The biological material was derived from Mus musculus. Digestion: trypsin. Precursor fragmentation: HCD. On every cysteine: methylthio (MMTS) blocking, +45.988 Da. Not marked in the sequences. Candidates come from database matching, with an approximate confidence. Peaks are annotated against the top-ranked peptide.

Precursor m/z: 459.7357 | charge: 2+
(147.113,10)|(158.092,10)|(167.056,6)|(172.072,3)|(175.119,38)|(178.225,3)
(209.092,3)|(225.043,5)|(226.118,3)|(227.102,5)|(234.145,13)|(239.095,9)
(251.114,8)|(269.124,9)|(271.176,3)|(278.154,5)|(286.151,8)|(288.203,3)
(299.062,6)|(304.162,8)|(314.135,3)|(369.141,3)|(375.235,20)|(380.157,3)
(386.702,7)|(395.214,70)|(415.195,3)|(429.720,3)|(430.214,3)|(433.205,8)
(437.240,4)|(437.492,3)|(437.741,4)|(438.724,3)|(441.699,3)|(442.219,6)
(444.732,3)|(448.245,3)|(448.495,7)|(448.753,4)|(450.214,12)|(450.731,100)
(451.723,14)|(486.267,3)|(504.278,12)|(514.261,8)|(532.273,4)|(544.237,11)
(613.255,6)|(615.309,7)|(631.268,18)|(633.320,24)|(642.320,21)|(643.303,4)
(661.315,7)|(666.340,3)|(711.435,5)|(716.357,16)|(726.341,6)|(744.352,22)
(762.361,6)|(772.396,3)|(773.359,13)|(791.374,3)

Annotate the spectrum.
175.119 → y1
288.203 → y2
375.235 → y3
504.278 → y4
633.320 → y5
395.214 → y6^2+
286.151 → b2
415.195 → b3
544.237 → b4
631.268 → b5
744.352 → b6
158.092 → y1-NH3
271.176 → y2-NH3
486.267 → y4-H2O
615.309 → y5-H2O
772.396 → y6-NH3
386.702 → y6-NH3^2+
269.124 → b2-NH3
613.255 → b5-H2O
726.341 → b6-H2O
716.357 → a6
450.731 → parent-H2O^2+

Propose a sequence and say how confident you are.
EREESLR
P(correct): 0.99

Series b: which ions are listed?
b2, b3, b4, b5 and b6.

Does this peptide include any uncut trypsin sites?
The missed-cleavage count is 1, with no cut after R2.

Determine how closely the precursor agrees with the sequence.
Referenced to the computed m/z of 459.7356, the error is +0.2 ppm.

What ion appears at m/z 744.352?
m/z 744.352 represents b6, namely the first 6 residues (EREESL), charge 1+.